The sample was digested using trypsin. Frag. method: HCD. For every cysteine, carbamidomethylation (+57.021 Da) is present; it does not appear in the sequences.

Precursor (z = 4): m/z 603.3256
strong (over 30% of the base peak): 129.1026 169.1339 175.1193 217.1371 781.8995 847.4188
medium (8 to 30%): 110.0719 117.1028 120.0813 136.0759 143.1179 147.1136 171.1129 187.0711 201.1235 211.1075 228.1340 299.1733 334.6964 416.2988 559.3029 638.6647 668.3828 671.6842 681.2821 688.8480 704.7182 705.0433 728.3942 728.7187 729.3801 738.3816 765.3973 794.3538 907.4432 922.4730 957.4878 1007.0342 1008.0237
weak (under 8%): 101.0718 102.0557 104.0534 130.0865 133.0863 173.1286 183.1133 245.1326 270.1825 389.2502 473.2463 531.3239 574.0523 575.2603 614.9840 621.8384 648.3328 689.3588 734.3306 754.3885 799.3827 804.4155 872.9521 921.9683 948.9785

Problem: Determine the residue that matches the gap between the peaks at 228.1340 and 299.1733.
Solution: The observed gap, 71.0393, agrees with the residue mass of alanine (A), 71.0371.

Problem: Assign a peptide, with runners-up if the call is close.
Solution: VQAVVAVARELEAENYHDIKR
Reliability: 99%

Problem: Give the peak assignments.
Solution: 101.0718: imm(Q), 102.0557: imm(E), 110.0719: imm(H), 136.0759: imm(Y), 143.1179: int AV-CO, 171.1129: int AV, 175.1193: y_1, 211.1075: b_2-NH3, 228.1340: b_2, 270.1825: int AVV, 299.1733: b_3, 334.6964: y_5²⁺, 416.2988: y_3, 473.2463: y_7²⁺, 531.3239: y_4, 614.9840: y_15³⁺, 638.6647: y_16³⁺, 668.3828: y_5, 671.6842: y_17³⁺, 704.7182: y_18³⁺, 728.3942: y_19³⁺, 781.8995: b_15-NH3²⁺, 921.9683: y_15²⁺, 948.9785: y_16-NH3²⁺, 957.4878: y_16²⁺, 1007.0342: y_17²⁺